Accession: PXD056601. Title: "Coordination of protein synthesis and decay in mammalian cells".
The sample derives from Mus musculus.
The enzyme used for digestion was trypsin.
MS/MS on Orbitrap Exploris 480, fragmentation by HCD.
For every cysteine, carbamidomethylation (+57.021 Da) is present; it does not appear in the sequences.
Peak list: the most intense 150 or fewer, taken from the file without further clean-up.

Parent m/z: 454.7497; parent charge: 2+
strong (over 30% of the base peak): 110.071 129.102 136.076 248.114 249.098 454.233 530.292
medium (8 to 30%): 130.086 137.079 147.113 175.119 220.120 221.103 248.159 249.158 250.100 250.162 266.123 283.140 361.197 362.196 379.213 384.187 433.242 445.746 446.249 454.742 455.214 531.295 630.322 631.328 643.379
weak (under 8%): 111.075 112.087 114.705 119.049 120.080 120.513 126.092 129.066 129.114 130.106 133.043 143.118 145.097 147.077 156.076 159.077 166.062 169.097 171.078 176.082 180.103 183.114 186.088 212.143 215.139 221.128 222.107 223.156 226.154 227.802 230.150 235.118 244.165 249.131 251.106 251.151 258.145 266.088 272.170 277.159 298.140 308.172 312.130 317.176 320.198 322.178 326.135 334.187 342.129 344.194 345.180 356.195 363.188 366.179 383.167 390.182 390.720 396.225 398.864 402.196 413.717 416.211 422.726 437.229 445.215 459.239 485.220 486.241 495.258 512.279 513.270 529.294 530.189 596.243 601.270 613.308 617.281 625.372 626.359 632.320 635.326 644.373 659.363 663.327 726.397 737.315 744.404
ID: QHIPANTK 99%
Modified residues: none | Bond coverage: 7 of 7 | Protein match: KICSTOR complex protein ITFG2 (Itfg2, Q91WI7) | Neutral mass: 907.485 Da
Peaks accounted for: 147.113 (y1); 248.159 (y2); 362.196 (y3); 433.242 (y4); 530.292 (y5); 643.379 (y6); 390.720 (y7++); 266.123 (b2); 379.213 (b3); 129.102 (y1-H2O); 130.086 (y1-NH3); 230.150 (y2-H2O); 344.194 (y3-H2O); 345.180 (y3-NH3); 416.211 (y4-NH3); 512.279 (y5-H2O); 513.270 (y5-NH3); 625.372 (y6-H2O); 626.359 (y6-NH3); 248.114 (b2-H2O); 249.098 (b2-NH3); 361.197 (b3-H2O); 459.239 (b4-NH3); 529.294 (b5-H2O); 445.746 (precursor-H2O++); 169.097 (internal-PA); 186.088 (internal-AN); 223.156 (internal-HI-CO); 251.151 (internal-HI); 283.140 (internal-PAN); 384.187 (internal-PANT); 396.225 (internal-IPAN); 110.071 (imm(H)); 111.075 (imm(H) 13C); 130.106 (y1-H2O 13C); 250.100 (b2-NH3 13C); 251.106 (b2-NH3 13C2); 446.249 (precursor-H2O++ 13C); 531.295 (y5 13C)